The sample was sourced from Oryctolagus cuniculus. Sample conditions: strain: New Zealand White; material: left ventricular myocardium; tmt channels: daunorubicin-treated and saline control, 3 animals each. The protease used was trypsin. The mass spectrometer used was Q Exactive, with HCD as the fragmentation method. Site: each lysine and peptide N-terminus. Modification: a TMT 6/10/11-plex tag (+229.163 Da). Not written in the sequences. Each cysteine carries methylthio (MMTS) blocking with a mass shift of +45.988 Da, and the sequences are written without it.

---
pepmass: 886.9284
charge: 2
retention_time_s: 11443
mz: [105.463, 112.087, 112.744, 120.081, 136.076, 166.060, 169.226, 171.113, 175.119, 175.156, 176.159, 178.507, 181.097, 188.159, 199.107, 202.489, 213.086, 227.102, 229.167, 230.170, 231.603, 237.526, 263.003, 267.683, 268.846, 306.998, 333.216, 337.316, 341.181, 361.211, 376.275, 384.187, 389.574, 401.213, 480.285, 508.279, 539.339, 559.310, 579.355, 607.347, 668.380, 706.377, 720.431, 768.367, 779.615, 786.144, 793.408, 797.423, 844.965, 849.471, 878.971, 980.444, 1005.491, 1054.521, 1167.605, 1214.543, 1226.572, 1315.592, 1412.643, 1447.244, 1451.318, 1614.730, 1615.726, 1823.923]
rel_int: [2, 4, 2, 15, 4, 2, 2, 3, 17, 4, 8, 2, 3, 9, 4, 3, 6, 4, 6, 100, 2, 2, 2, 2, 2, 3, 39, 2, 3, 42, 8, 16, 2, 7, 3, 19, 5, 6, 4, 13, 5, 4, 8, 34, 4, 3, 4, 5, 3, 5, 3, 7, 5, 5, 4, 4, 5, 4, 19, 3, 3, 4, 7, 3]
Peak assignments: y1 +R at 175.12; y3 +PE at 401.21; y6 +YGF at 768.37; y8 +PD at 980.44; y10 +FS at 1214.54; y11 +T at 1315.59; y12 +P at 1412.64; b1 +M at 361.21; b3 +PT at 559.31; b4 +F at 706.38; b5 +S at 793.41; b7 +PD at 1005.49; y3-NH3 at 384.19; a1 at 333.22; internal-PT-CO at 171.11; internal-PT-H2O at 181.10; internal-PT at 199.11; internal-PD at 213.09; internal-PE at 227.10; imm(R-NH3) at 112.09; imm(F) at 120.08; imm(Y) at 136.08; cleaved tag at 230.17
Rank 1: MPTFSPDYGFPER
Confidence in the match: 0.99
Modified residues: only the fixed ones; Calculated monoisotopic mass: 1771.8442 Da; Mass error: -1.1 ppm; Intensity explained: 66%; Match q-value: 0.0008; Protein: Uncharacterized protein (G1U7A6); Position in protein: 22-34; Species: Oryctolagus cuniculus